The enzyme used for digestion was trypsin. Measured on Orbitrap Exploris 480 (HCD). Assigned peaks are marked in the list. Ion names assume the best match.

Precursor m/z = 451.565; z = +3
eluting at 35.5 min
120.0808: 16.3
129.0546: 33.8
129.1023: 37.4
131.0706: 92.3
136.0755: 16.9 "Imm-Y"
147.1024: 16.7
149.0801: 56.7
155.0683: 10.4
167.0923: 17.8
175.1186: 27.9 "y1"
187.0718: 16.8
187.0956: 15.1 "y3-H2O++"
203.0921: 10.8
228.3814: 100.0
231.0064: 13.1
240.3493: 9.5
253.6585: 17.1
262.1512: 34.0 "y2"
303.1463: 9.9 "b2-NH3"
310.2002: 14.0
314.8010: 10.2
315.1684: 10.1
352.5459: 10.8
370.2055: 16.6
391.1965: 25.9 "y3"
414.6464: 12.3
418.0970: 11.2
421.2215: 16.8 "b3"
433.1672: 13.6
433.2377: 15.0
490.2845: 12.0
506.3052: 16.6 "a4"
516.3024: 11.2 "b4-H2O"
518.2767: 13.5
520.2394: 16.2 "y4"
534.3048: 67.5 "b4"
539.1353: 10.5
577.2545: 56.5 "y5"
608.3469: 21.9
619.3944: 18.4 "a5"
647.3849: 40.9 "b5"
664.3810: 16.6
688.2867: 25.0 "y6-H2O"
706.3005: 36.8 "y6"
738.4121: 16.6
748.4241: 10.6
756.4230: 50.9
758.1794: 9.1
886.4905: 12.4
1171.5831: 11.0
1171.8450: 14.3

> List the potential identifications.
  YRTLLEGEESR 99%

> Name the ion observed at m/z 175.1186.
Peak at m/z 175.1186, assigned y1: the last residue (R), charge 1+.